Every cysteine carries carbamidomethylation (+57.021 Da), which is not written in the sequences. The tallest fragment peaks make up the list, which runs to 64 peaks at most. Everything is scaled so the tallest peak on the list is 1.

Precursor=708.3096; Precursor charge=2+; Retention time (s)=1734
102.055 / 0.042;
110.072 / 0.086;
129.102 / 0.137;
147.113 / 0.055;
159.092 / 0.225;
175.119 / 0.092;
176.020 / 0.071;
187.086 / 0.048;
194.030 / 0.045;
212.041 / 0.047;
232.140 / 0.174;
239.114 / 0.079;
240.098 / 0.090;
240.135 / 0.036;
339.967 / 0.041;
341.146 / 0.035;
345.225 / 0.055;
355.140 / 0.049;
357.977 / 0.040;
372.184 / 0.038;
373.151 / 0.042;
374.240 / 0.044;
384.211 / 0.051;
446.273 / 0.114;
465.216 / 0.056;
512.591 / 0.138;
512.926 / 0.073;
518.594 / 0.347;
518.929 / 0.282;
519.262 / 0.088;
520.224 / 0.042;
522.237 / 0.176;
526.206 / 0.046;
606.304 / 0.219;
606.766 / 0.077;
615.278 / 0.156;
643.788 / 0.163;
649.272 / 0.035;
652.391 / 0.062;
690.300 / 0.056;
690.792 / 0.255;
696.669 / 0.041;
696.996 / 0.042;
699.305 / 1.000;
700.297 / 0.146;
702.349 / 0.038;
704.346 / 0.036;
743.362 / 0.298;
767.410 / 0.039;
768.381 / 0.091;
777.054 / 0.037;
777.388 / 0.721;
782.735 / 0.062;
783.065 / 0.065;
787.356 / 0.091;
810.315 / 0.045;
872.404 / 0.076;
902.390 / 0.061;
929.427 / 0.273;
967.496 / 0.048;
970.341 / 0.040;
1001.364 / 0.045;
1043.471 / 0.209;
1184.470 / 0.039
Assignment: EGWNGEHCTIGR - very high, 99%
PTMs: only the fixed ones | Chemical formula: C58H86N20O20S | Theoretical neutral mass: 1414.6048 Da | Precursor mass error: -0.1 ppm | Intensity explained: 50% | Taxon: Homo sapiens | Measured neutral mass: 1414.605 Da
Ions assigned: 699.31 (precursor-H2O++), 743.36 (y6), 929.43 (y8), 159.09 (imm W), 606.30 (y5), 1043.47 (y9), 522.24 (y9++), 232.14 (y2), 643.79 (y11++), 615.28 (y10++), 446.27 (y4), 175.12 (y1), 110.07 (imm H), 606.77 (y10-NH3++), 872.40 (y7), 465.22 (y8++), 345.23 (y3), 355.14 (b3-H2O), 526.21 (b5-H2O), 810.32 (b7), 373.15 (b3), 102.06 (a1), 970.34 (b8), 1184.47 (b10), 372.18 (y6++)

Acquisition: The origin of the sample is Homo sapiens. Cleaved with trypsin. Fragmentation was carried out by HCD.